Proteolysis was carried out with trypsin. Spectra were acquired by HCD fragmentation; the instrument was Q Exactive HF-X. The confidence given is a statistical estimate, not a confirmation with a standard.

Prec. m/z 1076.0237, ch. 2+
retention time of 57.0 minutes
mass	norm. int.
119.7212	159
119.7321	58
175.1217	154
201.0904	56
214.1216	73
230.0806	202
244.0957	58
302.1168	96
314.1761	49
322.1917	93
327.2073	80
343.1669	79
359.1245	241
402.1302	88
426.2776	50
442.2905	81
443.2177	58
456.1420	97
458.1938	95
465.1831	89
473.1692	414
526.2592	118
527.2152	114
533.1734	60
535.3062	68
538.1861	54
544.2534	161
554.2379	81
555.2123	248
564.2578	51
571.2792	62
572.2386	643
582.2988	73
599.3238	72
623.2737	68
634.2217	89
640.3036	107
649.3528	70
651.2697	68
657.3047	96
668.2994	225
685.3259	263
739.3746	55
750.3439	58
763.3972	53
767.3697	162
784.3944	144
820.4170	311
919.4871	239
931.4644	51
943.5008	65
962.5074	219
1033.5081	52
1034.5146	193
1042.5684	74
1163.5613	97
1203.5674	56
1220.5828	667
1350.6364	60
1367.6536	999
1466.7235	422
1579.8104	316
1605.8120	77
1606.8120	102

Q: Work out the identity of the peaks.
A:
  175.1217 y1
  322.1917 y2
  535.3062 y5
  649.3528 y6
  763.3972 y7
  820.4170 y8
  919.4871 y9
  1034.5146 y10
  1163.5613 y11
  1220.5828 y12
  1367.6536 y13
  1466.7235 y14
  1579.8104 y15
  230.0806 b2
  359.1245 b3
  473.1692 b4
  572.2386 b5
  685.3259 b6
  784.3944 b7
  931.4644 b8
  1350.6364 y13-NH3
  456.1420 b4-NH3
  555.2123 b5-NH3
  668.2994 b6-NH3
  767.3697 b7-NH3
  214.1216 int. NV
  244.0957 int. EN
  327.2073 int. NVL
  343.1669 int. ENV
  426.2776 int. NVLV
  458.1938 int. DENV

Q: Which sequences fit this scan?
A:
- NDENVLVFGEDVGNNGGVFR | 99%

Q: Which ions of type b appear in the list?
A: b2, b3, b4, b5, b6, b7 and b8.

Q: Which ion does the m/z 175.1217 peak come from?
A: m/z 175.1217 corresponds to y1, i.e. the last residue (R), charge 1+.